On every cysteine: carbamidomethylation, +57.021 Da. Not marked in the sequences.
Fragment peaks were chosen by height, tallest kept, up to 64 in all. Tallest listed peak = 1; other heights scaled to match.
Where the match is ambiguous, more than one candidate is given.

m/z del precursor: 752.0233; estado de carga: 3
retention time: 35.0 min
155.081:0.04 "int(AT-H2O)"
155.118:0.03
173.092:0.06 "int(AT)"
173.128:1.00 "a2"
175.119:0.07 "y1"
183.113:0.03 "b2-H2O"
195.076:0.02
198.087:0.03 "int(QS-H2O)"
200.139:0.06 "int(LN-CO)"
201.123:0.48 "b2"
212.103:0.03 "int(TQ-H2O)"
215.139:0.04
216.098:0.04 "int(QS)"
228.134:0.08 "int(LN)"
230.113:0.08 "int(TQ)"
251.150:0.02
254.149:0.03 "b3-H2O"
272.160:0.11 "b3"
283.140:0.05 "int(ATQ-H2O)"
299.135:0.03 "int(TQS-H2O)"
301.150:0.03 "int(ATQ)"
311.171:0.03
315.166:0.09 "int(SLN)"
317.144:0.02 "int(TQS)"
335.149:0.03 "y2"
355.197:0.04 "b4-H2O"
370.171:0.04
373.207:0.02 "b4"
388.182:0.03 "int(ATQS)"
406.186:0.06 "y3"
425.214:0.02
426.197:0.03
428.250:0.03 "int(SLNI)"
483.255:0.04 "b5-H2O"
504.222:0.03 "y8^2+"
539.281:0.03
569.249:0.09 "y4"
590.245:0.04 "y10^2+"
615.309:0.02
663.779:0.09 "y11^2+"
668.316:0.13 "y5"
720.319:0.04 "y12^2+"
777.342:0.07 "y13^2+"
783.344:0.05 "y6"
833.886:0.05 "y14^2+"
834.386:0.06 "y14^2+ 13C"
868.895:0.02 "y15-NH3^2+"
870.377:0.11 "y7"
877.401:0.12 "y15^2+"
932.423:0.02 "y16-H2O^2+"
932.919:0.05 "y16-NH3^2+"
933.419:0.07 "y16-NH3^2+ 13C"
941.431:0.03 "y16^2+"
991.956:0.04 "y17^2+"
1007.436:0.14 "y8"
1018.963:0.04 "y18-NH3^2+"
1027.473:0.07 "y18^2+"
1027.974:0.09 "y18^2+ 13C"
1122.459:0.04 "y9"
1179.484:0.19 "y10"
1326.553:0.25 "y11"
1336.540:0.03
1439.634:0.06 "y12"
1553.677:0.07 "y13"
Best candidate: TVATQSLNIFGDHSDVYACR
Confidence: secure
PTMs: only the fixed ones
Chemical formula: C96H148N28O33S
From protein: Pyruvate:ferredoxin oxidoreductase (nifJ, C7GD83)
Species: Roseburia intestinalis
Order taken from the database: T1-V2

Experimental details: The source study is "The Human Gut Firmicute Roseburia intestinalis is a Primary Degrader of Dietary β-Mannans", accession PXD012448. Derived from Roseburia intestinalis L1-82. Sample conditions: strain: L1-82; genome: PRJNA30005; medium: YCFA with 0.5% glucose; time: mid-exponential phase. The digestion used trypsin. MS2 spectra: HCD, acquired on Q Exactive.